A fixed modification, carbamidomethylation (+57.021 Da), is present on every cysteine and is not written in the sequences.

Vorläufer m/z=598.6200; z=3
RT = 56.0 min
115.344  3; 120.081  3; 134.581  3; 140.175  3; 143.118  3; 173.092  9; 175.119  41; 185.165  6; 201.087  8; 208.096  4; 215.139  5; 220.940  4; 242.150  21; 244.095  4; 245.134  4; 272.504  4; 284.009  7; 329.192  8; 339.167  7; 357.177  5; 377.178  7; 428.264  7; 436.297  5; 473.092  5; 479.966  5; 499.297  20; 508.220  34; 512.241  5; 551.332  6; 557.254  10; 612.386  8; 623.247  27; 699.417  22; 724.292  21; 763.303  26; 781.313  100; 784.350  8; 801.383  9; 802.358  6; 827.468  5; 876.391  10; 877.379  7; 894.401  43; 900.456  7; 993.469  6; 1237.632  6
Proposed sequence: AEENLLMVLGTDMSDR, 99%
Theoretical neutral mass: 1792.8335 Da
Precursor mass error: +2.6 ppm
Share of listed intensity explained: 69%
Cleavages seen: 10 of 15
Protein match: Conserved oligomeric Golgi complex subunit 4 (COG4, Q9H9E3)
Precursor neutral mass: 1792.838 Da
Residues whose order the peaks leave open: A1-E2, E3-L5, L6-M7, S14-D15
Labelled peaks:
175.12: y1
377.18: y3
508.22: y4
623.25: y5
724.29: y6
781.31: y7
894.40: y8
993.47: y9
201.09: b2
557.25: b5
801.38: b7
900.46: b8
763.30: y7-H2O
876.39: y8-H2O
877.38: y8-NH3
784.35: b7-NH3
173.09: a2
244.10: internal-EN
245.13: internal-LM
339.17: internal-ENL-H2O
357.18: internal-ENL

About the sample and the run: Organism of origin: Homo sapiens. Digestion enzyme: trypsin. Method used for fragmentation: HCD.